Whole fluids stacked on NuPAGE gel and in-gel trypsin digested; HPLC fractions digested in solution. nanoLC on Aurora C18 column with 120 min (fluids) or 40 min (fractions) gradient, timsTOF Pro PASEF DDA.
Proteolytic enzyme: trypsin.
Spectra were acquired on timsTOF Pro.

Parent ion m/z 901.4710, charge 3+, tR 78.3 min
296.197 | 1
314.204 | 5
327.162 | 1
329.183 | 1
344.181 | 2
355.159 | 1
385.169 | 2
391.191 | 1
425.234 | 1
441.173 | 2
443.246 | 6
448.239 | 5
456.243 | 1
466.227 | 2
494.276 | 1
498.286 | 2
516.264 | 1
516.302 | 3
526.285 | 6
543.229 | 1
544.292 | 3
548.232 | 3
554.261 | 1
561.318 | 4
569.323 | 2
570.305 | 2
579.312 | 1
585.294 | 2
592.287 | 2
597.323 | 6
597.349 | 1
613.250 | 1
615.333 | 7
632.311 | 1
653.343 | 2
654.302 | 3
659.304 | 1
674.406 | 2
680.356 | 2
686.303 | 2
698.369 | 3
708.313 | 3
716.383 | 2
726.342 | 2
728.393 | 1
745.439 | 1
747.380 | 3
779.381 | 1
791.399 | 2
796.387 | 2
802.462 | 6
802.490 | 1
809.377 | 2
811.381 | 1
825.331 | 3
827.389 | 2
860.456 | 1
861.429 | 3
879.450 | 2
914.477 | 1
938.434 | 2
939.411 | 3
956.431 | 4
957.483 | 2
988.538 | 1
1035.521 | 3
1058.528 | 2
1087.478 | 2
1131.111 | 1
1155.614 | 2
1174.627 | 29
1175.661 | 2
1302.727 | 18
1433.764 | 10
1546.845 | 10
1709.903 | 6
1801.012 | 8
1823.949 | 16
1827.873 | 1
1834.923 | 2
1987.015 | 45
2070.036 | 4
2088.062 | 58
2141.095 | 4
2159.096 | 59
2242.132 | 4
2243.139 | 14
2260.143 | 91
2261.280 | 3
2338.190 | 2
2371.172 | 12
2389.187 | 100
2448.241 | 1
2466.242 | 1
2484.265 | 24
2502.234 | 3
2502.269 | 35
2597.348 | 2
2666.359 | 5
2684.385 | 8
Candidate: SLIETATYNYIMKPSSTGALITEAK
ID confidence: 99%
Close rivals: none
PTMs: none
Precursor error: +1.0 ppm
Matched intensity: 84%
Bonds covered: 17 of 24
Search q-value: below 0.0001
Protein: Vitellogenin-like (LOC113039913, A0A6P6J7D4)
Protein positions: 213-237
Measured neutral mass: 2701.391 Da
Order not shown by the fragments: S1-L2, P14-T17, T22-K25
Peak assignments: b3-H2O at 296.197, b3 at 314.204, y3-H2O at 329.183, IET internal at 344.181, b4-H2O at 425.234, YNY internal at 441.173, b4 at 443.246, y4 at 448.239, a5 at 516.302, b5-H2O at 526.285, b5 at 544.292, YNYI internal at 554.261, y5 at 561.318, b6-H2O at 597.323, b6 at 615.333, y6 at 674.406, b7-H2O at 698.369, b7 at 716.383, y7 at 745.439, y8 at 802.462, b8-H2O at 861.429, b8 at 879.450, y19-H2O++ at 1035.521, y12 at 1174.627, y13 at 1302.727, y14 at 1433.764, y15 at 1546.845, y16 at 1709.903, y17 at 1823.949, y18 at 1987.015, y19-H2O at 2070.036, y19 at 2088.062, y20-H2O at 2141.095, y20 at 2159.096, y21-H2O at 2242.132, y21-NH3 at 2243.139, y21 at 2260.143, b22-H2O at 2338.190, y22-H2O at 2371.172, y22 at 2389.187, y23-H2O at 2484.265, y23 at 2502.269, y24-H2O at 2597.348